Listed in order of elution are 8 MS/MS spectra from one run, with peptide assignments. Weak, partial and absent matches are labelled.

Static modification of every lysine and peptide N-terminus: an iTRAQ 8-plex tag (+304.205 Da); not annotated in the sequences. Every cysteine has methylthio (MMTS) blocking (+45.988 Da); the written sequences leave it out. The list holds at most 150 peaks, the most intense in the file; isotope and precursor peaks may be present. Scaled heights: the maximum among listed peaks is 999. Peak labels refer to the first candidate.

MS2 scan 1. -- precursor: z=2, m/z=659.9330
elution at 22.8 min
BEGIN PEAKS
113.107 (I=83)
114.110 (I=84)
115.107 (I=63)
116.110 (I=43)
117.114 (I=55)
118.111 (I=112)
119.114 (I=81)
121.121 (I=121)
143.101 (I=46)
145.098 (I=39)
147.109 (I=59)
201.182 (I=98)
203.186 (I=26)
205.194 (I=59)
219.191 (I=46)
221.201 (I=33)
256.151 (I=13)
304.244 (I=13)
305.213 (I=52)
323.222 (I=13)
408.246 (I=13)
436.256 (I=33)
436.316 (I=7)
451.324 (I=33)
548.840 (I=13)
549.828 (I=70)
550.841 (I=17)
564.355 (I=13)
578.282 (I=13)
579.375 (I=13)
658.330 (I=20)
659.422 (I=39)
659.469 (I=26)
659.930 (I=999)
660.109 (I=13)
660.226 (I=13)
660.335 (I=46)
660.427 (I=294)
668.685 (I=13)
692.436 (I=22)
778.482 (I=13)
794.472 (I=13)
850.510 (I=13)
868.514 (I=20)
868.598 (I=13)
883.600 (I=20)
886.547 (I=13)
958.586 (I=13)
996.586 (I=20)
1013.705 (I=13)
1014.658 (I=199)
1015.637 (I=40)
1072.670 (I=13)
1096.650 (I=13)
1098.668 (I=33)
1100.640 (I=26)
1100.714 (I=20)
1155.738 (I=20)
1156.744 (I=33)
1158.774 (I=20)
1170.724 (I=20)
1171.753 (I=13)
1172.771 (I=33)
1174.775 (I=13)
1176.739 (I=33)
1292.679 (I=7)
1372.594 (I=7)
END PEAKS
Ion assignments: none made
Plausible peptides: no confident match

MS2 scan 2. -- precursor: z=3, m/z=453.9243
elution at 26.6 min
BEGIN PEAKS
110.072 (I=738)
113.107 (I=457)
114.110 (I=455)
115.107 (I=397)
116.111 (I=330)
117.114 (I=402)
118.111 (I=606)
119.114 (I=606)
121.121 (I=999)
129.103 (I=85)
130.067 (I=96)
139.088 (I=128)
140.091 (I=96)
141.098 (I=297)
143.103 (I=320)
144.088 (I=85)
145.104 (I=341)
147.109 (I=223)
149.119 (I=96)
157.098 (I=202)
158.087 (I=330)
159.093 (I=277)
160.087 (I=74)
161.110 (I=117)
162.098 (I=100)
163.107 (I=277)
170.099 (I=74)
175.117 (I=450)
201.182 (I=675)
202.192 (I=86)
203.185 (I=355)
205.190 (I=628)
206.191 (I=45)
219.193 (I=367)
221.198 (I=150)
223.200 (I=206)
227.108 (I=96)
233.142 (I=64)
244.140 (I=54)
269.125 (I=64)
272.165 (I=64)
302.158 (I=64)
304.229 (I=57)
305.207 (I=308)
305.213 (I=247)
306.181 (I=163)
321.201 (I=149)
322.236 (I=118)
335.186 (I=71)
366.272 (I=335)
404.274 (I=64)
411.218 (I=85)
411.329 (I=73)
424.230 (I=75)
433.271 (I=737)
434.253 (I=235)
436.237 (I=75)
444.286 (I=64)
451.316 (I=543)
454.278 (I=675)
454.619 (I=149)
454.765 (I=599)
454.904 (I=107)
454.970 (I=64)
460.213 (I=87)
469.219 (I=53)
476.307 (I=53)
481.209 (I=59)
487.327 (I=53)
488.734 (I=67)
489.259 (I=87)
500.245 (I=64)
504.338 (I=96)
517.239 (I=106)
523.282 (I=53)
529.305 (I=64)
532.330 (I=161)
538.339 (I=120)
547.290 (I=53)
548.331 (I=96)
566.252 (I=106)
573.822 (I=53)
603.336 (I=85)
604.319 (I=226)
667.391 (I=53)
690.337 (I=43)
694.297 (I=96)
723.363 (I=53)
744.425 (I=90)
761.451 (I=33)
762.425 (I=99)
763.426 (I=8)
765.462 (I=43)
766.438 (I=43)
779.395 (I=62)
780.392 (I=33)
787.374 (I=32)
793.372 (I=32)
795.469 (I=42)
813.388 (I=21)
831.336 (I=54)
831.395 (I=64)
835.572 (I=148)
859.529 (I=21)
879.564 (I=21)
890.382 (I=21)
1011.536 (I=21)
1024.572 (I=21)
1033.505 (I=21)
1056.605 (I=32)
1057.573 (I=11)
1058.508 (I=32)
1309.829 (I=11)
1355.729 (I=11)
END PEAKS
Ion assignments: none made
Plausible peptides: no confident match

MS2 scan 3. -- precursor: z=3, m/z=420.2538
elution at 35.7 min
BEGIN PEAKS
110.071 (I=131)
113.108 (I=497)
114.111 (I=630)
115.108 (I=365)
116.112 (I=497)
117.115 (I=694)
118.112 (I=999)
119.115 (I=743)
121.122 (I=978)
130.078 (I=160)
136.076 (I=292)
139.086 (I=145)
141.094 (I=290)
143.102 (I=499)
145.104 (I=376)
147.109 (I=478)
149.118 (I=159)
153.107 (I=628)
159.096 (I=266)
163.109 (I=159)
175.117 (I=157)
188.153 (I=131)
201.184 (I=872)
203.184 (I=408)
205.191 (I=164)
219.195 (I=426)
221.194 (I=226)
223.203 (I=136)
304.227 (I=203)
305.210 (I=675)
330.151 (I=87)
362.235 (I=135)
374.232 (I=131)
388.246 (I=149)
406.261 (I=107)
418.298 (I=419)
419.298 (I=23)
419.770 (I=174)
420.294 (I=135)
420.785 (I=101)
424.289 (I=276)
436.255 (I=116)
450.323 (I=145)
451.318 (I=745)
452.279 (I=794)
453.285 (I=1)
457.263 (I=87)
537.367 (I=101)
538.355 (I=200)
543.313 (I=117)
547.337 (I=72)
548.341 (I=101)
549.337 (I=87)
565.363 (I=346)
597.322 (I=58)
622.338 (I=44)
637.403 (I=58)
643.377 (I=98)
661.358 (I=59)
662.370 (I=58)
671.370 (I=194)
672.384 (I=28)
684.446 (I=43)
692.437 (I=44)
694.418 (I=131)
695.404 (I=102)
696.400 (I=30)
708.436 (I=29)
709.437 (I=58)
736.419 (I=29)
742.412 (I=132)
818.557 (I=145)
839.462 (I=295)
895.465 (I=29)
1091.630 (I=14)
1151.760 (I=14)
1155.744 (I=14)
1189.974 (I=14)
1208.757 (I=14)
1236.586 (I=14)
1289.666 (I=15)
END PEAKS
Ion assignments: none made
Plausible peptides: none found

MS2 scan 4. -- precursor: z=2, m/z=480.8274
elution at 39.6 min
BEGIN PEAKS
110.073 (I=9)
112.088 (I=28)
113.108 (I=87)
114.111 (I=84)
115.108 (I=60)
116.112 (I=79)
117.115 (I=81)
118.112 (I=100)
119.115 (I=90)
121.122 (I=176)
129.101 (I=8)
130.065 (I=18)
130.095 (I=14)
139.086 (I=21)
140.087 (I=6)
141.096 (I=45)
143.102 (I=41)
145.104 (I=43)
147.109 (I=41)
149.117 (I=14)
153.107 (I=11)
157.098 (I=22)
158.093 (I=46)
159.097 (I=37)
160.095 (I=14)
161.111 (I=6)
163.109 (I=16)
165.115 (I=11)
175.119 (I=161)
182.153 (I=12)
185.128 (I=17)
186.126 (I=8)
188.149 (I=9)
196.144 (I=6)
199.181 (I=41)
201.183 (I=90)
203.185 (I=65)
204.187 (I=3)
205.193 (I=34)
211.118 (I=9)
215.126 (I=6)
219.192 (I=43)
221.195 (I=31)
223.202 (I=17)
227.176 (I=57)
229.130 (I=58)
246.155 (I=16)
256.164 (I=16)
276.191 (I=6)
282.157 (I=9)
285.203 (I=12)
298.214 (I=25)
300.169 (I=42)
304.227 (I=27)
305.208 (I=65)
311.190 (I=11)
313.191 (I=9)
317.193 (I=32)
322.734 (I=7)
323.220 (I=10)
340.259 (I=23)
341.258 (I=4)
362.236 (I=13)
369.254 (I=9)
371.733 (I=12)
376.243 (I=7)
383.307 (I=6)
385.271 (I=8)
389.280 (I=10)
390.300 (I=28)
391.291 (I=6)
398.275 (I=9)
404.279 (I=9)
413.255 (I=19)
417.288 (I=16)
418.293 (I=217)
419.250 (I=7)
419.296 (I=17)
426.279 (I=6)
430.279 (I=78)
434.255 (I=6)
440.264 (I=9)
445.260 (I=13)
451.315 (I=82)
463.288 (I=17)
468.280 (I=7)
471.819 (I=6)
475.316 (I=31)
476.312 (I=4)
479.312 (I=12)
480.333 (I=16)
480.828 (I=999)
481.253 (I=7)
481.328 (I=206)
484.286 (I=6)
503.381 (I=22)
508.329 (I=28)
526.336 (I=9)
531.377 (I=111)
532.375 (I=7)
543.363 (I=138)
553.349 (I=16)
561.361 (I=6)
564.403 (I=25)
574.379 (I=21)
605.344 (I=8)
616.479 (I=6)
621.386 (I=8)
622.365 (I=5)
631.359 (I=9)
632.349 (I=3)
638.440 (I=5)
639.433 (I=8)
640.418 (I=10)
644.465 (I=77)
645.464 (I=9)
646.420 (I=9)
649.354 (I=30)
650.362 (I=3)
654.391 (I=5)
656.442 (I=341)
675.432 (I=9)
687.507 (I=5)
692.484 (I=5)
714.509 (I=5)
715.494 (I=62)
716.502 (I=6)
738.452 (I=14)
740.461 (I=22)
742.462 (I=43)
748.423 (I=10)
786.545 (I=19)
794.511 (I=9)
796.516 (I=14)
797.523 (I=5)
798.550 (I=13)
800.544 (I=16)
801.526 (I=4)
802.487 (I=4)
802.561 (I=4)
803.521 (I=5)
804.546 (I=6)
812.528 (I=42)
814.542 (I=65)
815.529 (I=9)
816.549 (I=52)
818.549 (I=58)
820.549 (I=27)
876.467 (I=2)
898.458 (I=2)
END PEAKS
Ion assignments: none made
Plausible peptides: unknown

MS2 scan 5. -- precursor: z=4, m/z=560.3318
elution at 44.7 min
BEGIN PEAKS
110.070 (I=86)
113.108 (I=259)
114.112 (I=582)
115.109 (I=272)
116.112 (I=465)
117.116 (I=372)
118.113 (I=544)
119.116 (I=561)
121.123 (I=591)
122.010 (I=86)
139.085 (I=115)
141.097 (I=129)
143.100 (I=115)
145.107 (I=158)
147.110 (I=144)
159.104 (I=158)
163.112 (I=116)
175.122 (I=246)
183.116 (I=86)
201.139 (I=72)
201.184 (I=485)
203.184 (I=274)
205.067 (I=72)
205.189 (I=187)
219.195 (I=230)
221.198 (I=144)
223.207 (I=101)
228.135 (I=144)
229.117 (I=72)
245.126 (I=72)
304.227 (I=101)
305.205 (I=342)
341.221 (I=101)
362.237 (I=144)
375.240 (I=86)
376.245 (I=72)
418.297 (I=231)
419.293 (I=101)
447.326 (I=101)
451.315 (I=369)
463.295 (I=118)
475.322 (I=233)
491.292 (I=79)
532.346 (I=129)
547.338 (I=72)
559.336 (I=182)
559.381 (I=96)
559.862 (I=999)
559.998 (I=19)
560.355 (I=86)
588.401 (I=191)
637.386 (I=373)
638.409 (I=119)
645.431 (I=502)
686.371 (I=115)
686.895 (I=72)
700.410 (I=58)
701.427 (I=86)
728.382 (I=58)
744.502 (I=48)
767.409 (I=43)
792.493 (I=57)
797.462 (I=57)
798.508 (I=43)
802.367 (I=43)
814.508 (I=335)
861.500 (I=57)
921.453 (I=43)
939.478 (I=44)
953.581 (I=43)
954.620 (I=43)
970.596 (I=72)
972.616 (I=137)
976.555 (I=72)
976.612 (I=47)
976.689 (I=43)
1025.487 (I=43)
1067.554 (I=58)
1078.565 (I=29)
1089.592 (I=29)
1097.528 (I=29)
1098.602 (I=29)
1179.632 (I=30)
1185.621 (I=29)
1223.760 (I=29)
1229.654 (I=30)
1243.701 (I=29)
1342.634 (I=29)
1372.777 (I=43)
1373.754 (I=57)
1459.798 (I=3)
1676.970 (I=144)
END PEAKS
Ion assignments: none made
Plausible peptides: unidentified

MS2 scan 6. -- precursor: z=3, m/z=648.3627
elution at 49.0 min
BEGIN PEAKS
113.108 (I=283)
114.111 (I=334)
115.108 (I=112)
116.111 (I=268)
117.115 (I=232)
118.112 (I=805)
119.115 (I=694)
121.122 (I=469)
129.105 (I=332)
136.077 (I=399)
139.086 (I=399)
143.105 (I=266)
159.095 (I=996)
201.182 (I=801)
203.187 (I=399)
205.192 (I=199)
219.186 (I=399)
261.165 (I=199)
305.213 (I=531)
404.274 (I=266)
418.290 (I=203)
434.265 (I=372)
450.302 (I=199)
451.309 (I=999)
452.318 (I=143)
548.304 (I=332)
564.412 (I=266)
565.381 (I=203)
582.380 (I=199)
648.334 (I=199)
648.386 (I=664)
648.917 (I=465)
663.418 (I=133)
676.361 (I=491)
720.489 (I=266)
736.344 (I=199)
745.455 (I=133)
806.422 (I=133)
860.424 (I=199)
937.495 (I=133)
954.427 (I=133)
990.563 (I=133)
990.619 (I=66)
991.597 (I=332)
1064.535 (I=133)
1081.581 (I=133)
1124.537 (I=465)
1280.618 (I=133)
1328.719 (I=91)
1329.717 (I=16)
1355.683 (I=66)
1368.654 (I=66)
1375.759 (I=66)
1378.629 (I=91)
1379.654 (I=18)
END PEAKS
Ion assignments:
m/z 564.412: y2
m/z 720.489: y4
m/z 434.265: b1
m/z 548.304: b2
m/z 676.361: b3
m/z 1124.537: b6
m/z 1280.618: b8
m/z 159.095: W immonium
m/z 305.213: whole tag
m/z 113.108: reporter ion
m/z 114.111: reporter ion
m/z 115.108: reporter ion
m/z 116.111: reporter ion
m/z 117.115: reporter ion
m/z 118.112: reporter ion
m/z 119.115: reporter ion
m/z 121.122: reporter ion
Plausible peptides:
1. ENQWFDVGVIK | moderate

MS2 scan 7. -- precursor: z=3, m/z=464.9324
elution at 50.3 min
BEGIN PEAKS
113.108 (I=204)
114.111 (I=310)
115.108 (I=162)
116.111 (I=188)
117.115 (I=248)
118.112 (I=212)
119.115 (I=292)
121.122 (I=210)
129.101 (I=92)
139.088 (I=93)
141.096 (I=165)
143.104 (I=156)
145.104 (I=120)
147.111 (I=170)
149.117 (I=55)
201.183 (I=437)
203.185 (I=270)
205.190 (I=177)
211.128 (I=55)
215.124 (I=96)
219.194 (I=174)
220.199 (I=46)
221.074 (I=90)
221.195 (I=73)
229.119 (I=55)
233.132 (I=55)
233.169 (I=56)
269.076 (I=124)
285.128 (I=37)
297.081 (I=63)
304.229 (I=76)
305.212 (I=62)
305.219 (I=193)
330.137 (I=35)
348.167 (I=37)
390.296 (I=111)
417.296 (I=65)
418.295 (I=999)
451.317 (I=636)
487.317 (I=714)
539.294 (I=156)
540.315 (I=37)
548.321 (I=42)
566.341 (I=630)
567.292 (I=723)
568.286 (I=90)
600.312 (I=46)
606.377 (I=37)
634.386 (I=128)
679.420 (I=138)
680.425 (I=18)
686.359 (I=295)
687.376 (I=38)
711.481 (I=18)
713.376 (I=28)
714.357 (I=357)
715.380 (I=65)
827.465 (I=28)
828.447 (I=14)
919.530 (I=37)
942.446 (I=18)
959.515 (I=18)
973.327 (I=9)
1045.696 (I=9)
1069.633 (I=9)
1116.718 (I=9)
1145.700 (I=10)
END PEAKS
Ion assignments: none made
Plausible peptides: unidentified

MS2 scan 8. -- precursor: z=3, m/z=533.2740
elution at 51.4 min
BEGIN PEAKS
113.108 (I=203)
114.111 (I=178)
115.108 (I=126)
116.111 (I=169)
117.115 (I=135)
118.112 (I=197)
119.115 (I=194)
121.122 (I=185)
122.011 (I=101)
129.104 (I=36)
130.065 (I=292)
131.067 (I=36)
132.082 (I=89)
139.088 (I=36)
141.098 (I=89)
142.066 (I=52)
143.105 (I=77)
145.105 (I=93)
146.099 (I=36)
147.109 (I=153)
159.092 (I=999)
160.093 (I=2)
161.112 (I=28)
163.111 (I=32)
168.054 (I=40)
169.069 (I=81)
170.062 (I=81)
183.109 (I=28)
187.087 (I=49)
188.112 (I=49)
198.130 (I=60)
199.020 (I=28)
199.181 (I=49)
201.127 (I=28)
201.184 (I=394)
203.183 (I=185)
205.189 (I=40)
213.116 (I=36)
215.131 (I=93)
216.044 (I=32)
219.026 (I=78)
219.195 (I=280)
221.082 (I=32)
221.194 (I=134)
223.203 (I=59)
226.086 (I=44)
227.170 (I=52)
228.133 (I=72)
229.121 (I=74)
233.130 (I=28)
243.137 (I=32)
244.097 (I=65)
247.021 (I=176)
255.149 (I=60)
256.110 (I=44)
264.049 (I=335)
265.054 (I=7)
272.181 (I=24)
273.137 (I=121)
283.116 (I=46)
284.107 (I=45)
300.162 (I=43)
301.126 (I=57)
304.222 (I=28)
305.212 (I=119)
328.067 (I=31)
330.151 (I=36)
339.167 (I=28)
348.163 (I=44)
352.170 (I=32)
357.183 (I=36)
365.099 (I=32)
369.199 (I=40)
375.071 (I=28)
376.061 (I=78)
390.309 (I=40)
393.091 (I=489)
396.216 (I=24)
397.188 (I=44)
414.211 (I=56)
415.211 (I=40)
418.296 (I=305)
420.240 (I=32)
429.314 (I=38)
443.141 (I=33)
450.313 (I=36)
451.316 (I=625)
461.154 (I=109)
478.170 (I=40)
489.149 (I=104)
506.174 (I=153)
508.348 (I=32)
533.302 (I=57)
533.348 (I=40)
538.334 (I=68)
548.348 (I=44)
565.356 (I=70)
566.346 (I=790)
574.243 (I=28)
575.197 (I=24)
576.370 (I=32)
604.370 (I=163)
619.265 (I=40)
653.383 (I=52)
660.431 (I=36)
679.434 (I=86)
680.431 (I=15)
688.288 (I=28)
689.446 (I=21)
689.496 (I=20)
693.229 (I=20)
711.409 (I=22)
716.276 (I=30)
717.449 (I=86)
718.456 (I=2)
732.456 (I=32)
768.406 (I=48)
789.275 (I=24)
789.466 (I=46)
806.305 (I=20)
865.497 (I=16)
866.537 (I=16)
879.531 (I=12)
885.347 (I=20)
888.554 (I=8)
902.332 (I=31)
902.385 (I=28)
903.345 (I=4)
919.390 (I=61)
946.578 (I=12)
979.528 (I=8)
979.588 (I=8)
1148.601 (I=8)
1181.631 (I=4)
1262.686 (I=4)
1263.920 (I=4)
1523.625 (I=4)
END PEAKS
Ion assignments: none made
Plausible peptides: not identified

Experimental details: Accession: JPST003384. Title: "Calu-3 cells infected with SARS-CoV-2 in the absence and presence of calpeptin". Species of origin: Homo sapiens. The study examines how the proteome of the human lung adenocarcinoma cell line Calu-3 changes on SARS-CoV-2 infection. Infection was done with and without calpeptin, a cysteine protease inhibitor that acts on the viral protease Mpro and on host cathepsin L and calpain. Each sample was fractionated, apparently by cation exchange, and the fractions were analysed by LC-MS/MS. Cleavage enzyme: trypsin. Instrument of acquisition: TripleTOF 5600.